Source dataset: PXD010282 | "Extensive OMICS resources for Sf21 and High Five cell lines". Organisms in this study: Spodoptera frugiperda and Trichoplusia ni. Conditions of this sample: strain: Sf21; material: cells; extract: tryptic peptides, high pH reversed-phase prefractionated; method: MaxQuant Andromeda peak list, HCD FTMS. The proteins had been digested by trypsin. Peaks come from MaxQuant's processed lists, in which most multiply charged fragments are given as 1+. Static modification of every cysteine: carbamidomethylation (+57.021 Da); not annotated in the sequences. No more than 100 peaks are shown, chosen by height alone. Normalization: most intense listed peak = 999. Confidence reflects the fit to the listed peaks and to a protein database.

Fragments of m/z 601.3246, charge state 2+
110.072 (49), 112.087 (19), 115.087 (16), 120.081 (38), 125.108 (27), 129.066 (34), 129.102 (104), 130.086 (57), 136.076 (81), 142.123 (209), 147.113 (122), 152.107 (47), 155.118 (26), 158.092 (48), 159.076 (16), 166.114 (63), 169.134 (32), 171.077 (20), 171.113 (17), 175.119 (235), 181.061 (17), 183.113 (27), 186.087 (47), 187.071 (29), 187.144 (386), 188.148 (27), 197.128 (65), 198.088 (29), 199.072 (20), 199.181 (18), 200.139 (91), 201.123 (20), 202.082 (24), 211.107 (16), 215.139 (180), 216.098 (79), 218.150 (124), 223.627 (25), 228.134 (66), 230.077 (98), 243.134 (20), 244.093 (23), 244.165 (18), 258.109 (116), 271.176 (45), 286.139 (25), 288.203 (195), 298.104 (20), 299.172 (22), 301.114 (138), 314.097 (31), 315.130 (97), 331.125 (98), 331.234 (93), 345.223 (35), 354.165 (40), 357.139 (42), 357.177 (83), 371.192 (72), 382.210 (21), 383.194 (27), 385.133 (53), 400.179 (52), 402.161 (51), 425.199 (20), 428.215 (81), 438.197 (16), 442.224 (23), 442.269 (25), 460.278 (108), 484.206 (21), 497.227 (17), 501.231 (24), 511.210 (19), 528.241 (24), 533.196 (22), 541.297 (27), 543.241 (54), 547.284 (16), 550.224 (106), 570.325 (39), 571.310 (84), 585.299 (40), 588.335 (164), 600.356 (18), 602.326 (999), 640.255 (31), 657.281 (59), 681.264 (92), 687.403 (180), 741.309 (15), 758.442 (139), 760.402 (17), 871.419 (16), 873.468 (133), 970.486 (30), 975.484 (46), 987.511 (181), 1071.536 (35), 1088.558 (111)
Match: ITNDAVQEIAK (confidence 99%)
PTMs: none; Molecular formula: C51H88N14O19; Error: -0.3 ppm; Observed mass: 1200.635 Da; Order not shown by the fragments: none
Assignments:
y1-H2O	129.102
y1-NH3	130.086
y1	147.113
a2	187.144
a2 isotope	188.148
b2-H2O	197.128
y2-H2O	200.139
y2-NH3	201.123
b2	215.139
y2	218.150
DAV internal	286.139
AVQ internal	299.172
NDA internal	301.114
TND internal	331.125
y3	331.234
VQE internal	357.177
QEI internal	371.192
TNDA internal	402.161
AVQE internal	428.215
y4-H2O	442.269
y4	460.278
y5-H2O	570.325
y5-NH3	571.310
y5	588.335
y6	687.403
y7	758.442
b8	871.419
y8	873.468
y9-NH3	970.486
y9	987.511
y10-NH3	1071.536
y10	1088.558